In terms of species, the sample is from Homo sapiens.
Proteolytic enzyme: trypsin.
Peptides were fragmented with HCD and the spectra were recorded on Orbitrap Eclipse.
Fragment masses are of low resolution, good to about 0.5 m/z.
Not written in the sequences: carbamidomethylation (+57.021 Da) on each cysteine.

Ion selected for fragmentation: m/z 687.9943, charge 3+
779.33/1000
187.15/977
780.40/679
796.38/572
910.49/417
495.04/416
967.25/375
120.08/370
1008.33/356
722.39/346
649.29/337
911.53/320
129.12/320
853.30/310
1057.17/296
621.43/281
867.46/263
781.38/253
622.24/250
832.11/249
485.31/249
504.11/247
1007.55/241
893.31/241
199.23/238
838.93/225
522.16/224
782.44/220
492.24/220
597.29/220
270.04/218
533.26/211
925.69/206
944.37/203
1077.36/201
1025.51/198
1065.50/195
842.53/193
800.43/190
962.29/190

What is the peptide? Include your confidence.
LTHNMVNGMGPMGTEGLFR (99%)

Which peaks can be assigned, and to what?
F immonium at 120.08; a2+ at 187.15; y4+ at 492.24; y9++ at 504.11; y10++ at 533.26; b5+ at 597.29; y5+ at 621.43; y6+ at 722.39; y7+ at 779.33; b8+ at 867.46; y8+ at 910.49; b18++ at 944.37; y9+ at 1007.55

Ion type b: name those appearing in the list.
b5, b8 and b18.